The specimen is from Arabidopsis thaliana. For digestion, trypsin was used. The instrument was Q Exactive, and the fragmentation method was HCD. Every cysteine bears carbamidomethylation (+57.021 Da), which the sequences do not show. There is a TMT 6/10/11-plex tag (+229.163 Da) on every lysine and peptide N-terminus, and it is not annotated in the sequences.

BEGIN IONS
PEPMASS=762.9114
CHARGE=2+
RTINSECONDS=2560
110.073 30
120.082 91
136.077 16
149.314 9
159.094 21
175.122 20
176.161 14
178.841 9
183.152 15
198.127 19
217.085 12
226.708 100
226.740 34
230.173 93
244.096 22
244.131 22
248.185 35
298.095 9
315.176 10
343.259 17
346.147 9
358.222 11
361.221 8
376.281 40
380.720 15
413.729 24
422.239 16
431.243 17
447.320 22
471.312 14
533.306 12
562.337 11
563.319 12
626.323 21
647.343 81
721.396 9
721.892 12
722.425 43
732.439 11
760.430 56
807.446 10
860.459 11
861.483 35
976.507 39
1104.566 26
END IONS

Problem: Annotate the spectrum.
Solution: imm F at 120.082, tag ion at 230.173, b1 at 361.221, b3 at 533.306, b4 at 647.343, a5 at 732.439, b5 at 760.430, y8-H2O at 860.459, b6 at 861.483, b7 at 976.507, b8 at 1104.566

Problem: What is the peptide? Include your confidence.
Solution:
  MATNLTDQFAAL (prob. 0.99)

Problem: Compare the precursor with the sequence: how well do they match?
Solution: The error is +14.8 ppm, given a calculated m/z of 762.9001.